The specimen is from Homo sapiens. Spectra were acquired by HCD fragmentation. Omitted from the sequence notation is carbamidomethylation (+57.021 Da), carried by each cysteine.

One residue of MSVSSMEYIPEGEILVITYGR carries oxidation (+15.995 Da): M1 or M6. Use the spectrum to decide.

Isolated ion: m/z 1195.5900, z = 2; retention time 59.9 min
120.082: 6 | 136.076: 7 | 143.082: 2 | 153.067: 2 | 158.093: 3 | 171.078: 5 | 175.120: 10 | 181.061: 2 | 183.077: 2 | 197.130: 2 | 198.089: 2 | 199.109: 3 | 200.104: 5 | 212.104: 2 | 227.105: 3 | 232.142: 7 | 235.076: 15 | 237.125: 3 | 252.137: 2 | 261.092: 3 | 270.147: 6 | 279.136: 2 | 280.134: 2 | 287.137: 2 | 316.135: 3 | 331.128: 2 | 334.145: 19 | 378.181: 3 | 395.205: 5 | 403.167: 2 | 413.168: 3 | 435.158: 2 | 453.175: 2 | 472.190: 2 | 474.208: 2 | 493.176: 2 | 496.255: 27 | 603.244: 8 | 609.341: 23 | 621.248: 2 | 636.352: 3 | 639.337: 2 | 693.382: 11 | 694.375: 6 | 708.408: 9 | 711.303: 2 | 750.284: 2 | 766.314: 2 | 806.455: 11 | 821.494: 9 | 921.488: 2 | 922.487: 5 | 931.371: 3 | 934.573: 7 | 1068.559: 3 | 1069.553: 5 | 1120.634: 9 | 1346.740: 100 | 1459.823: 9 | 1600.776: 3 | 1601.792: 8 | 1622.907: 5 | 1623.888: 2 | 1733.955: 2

What is seen for b2 at 235.076 and b3 at 334.145 fits M1 and does not fit M6. The modified site is M1, giving M[Oxidation]SVSSMEYIPEGEILVITYGR.

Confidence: very high
Matched peaks: 136.076 immonium Y | 158.093 y1-NH3 | 171.078 b2-CH4SO | 175.120 y1 | 199.109 internal PE-CO | 227.105 internal PE | 232.142 y2 | 235.076 b2 | 261.092 internal ME | 270.147 b3-CH4SO | 316.135 b3-H2O | 334.145 b3 | 378.181 y3-NH3 | 395.205 y3 | 403.167 b4-H2O | 413.168 internal PEGE | 435.158 internal SSME | 496.255 y4 | 609.341 y5 | 621.248 b6-H2O | 639.337 internal PEGEIL | 708.408 y6 | 750.284 b7-H2O | 821.494 y7 | 931.371 b8 | 934.573 y8 | 1069.553 y19-H2O^2 | 1120.634 y10 | 1346.740 y12 | 1459.823 y13 | 1622.907 y14